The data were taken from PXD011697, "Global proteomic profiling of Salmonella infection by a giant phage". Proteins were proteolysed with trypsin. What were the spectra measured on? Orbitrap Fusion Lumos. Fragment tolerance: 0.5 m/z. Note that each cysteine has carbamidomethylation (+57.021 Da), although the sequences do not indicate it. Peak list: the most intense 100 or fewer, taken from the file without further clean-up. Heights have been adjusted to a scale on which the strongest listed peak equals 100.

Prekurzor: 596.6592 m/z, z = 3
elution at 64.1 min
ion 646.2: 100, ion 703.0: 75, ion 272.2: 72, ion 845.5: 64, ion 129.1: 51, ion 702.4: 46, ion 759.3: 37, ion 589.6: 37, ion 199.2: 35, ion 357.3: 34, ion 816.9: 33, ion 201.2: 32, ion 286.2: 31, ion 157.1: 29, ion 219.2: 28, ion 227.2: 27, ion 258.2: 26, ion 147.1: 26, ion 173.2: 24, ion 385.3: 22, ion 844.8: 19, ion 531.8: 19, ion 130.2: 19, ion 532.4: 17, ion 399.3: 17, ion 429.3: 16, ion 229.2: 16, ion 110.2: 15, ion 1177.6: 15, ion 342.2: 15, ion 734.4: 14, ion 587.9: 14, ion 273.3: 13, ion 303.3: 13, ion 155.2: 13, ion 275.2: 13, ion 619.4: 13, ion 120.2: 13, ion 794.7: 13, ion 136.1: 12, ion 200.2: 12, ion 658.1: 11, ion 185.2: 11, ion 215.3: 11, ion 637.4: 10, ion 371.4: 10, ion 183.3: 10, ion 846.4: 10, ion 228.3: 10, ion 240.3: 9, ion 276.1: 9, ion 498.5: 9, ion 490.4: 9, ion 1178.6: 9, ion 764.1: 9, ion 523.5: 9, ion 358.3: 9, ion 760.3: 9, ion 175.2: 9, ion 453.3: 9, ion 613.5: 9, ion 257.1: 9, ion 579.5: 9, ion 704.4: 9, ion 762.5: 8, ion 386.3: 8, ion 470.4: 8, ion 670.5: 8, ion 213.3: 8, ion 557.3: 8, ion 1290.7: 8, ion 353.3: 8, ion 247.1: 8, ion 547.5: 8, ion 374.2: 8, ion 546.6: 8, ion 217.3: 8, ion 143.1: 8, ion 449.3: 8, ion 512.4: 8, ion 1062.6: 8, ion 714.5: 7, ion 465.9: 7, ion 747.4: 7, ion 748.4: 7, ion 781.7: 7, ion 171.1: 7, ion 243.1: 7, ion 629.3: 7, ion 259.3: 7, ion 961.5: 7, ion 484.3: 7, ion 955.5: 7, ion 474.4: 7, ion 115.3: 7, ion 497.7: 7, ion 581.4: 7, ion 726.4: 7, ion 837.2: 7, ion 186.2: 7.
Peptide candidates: {"VGDIIIDTARPFSQQK": "almost certain"}
Modified residues: none
Molecular formula: C79H130N22O25
Mass error: -1.1 ppm
Bonds covered: 13 of 15
Precursor neutral mass: 1786.956 Da
Residues whose order the peaks leave open: A9-R10, S13-Q14
Fragment assignments: F immonium = 120.2, a2 or y1-H2O = 129.1, y1 = 147.1, b2 = 157.1, y2-H2O = 257.1, y2-NH3 = 258.2, b3 = 272.2, y2 = 275.2, a4 = 357.3, b4 = 385.3, b4 isotope = 386.3, a5 = 470.4, y4 = 490.4, b5 = 498.5, y9 2+ = 531.8, y10 2+ = 589.6, y5-H2O = 619.4, y5 = 637.4, y11 2+ = 646.2, y12 2+ = 702.4, b7 = 726.4, y6 = 734.4, y13 2+ = 759.3, y14 2+ = 816.9, y15 2+ = 844.8, y8 = 961.5, y9 = 1062.6, y10 = 1177.6, y10 isotope = 1178.6, y11 = 1290.7